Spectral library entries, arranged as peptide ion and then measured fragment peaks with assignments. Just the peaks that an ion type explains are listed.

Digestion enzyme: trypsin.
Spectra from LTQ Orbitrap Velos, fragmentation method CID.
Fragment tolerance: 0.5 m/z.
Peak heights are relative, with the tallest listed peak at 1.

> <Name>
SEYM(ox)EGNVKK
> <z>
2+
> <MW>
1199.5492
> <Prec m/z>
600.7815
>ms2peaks
217.04 ... 0.05 <b_2> / 380.12 ... 0.07 <b_3> / 492.88 ... 1.00 <y_8^2+> /
545.35 ... 0.25 <y_5> / 546.44 ... 0.07 <y_5 M+1> / 591.95 ... 0.36 <p-18^2+> /
674.36 ... 0.22 <y_6> / 675.45 ... 0.09 <y_6 M+1> / 803.48 ... 0.05 <y_7-18> /
810.32 ... 0.04 <b_7-17> / 821.45 ... 0.17 <y_7> / 822.51 ... 0.11 <y_7 M+1> /
909.41 ... 0.04 <b_8-17> / 926.37 ... 0.11 <b_8> / 927.36 ... 0.04 <b_8 M+1> /
984.53 ... 0.19 <y_8> / 985.50 ... 0.11 <y_8 M+1>
Confidence: very strong, 99%

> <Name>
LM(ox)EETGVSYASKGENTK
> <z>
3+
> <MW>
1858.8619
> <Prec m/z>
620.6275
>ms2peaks
261.14 ... 0.04 <b_2> / 499.42 ... 0.02 <y_9^2+> / 542.77 ... 0.04 <y_10^2+> /
548.25 ... 0.02 <y_5> / 583.21 ... 0.14 <y_16^3+ or y_11-18^2+> / 602.33 ... 0.03 <b_5-18> /
671.47 ... 0.14 <y_13^2+> / 736.03 ... 0.14 <y_14^2+> / 763.39 ... 0.02 <y_7> /
764.47 ... 0.01 <y_7 M+1> / 791.59 ... 0.18 <y_15-18^2+> / 800.57 ... 1.00 <y_15^2+> /
834.46 ... 0.02 <y_8> / 874.04 ... 0.11 <y_16^2+>
Confidence: very strong, 99%

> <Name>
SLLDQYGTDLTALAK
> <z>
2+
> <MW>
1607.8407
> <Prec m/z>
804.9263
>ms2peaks
402.26 ... 0.07 <y_4> / 429.17 ... 0.05 <b_4> / 503.26 ... 0.10 <y_5> /
539.23 ... 0.05 <b_5-18> / 557.28 ... 0.09 <b_5> / 590.77 ... 0.05 <y_11^2+> /
616.39 ... 0.08 <y_6> / 696.09 ... 0.17 <y_13-18^2+> / 702.35 ... 0.13 <b_6-18> /
704.98 ... 0.27 <y_13^2+> / 720.34 ... 0.23 <b_6> / 731.52 ... 0.16 <y_7> /
759.45 ... 0.05 <b_7-18> / 761.42 ... 0.06 <y_14^2+> / 832.50 ... 0.13 <y_8> /
871.45 ... 0.06 <y_9-18> / 878.39 ... 0.05 <b_8> / 889.44 ... 1.00 <y_9> /
890.46 ... 0.21 <y_9 M+1> / 1034.53 ... 0.07 <y_10-18> / 1052.52 ... 0.58 <y_10> /
1053.51 ... 0.16 <y_10 M+1> / 1106.51 ... 0.04 <b_10> / 1163.53 ... 0.08 <y_11-17> /
1180.51 ... 0.19 <y_11> / 1181.50 ... 0.07 <y_11 M+1> / 1207.62 ... 0.04 <b_11> /
1260.69 ... 0.06 <b_12-18> / 1278.59 ... 0.08 <b_12> / 1295.60 ... 0.25 <y_12> /
1296.63 ... 0.09 <y_12 M+1> / 1373.63 ... 0.04 <b_13-18> / 1391.64 ... 0.09 <b_13> /
1392.66 ... 0.06 <b_13 M+1> / 1408.65 ... 0.07 <y_13> / 1444.66 ... 0.04 <b_14-18>
Confidence: very strong, 99%

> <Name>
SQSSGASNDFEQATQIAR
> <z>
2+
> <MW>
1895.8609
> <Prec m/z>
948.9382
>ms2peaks
359.26 ... 0.22 <y_3> / 487.30 ... 0.38 <y_4> / 588.30 ... 0.61 <y_5> /
589.29 ... 0.17 <y_5 M+1> / 659.41 ... 0.68 <y_6> / 660.39 ... 0.17 <y_6 M+1> /
690.61 ... 0.15 <y_12^2+> / 787.56 ... 0.72 <y_7> / 841.60 ... 1.00 <y_16^2+> /
916.46 ... 0.73 <y_8> / 917.54 ... 0.36 <y_8 M+1> / 1063.67 ... 0.46 <y_9> /
1064.55 ... 0.35 <y_9 M+1> / 1110.42 ... 0.22 <b_11> / 1178.58 ... 0.40 <y_10> /
1179.57 ... 0.32 <y_10 M+1> / 1221.37 ... 0.20 <b_12-17> / 1238.55 ... 0.19 <b_12> /
1291.52 ... 0.13 <b_13-18> / 1292.62 ... 0.60 <y_11> / 1293.68 ... 0.23 <y_11 M+1> /
1379.61 ... 0.87 <y_12> / 1380.63 ... 0.43 <y_12 M+1> / 1450.62 ... 0.14 <y_13> /
1507.66 ... 0.36 <y_14> / 1508.74 ... 0.14 <y_14 M+1> / 1594.74 ... 0.16 <y_15> /
1651.63 ... 0.15 <b_16>
Confidence: very strong, 99%

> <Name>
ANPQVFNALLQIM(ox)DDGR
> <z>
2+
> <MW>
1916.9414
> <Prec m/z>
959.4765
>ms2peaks
493.30 ... 0.03 <b_5-17> / 609.23 ... 0.11 <y_5> / 640.31 ... 0.03 <b_6-17> /
657.20 ... 0.06 <b_6> / 722.31 ... 0.18 <y_6> / 723.37 ... 0.03 <y_6 M+1> /
771.49 ... 0.03 <b_7> / 825.44 ... 0.04 <b_8-17> / 832.37 ... 0.03 <y_7-18> /
842.42 ... 0.12 <b_8> / 850.34 ... 0.28 <y_7> / 851.38 ... 0.07 <y_7 M+1> /
867.17 ... 1.00 <y_15^2+> / 1068.61 ... 0.09 <b_10> / 1076.52 ... 0.13 <y_9> /
1077.62 ... 0.10 <y_9 M+1> / 1147.70 ... 0.06 <y_10> / 1148.60 ... 0.05 <y_10 M+1> /
1244.52 ... 0.03 <y_11-17> / 1261.72 ... 0.07 <y_11> / 1262.59 ... 0.05 <y_11 M+1> /
1292.61 ... 0.05 <b_12-17> / 1309.77 ... 0.07 <b_12> / 1408.66 ... 0.11 <y_12> /
1409.63 ... 0.09 <y_12 M+1>
Confidence: very strong, 99%

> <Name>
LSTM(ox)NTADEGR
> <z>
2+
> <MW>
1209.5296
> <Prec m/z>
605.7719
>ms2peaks
232.07 ... 0.08 <y_2> / 361.18 ... 0.26 <y_3> / 362.16 ... 0.07 <y_3 M+1> /
449.29 ... 0.05 <b_4> / 455.43 ... 0.09 <y_8^2+> / 476.24 ... 0.24 <y_4> /
496.84 ... 0.70 <y_9-18^2+> / 505.77 ... 1.00 <y_9^2+> / 540.35 ... 0.14 <y_10-18^2+> /
545.31 ... 0.09 <b_5-18> / 547.26 ... 0.40 <y_5> / 548.45 ... 0.16 <y_5 M+1> /
549.44 ... 0.28 <y_10^2+> / 563.26 ... 0.07 <b_5> / 596.69 ... 0.64 <p-18^2+> /
647.40 ... 0.07 <b_6-17> / 648.37 ... 0.17 <y_6> / 762.37 ... 0.48 <y_7> /
763.37 ... 0.17 <y_7 M+1> / 833.42 ... 0.05 <b_8-17> / 850.36 ... 0.11 <b_8> /
909.43 ... 0.12 <y_8> / 910.53 ... 0.06 <y_8 M+1> / 1010.56 ... 0.08 <y_9>
Confidence: very strong, 99%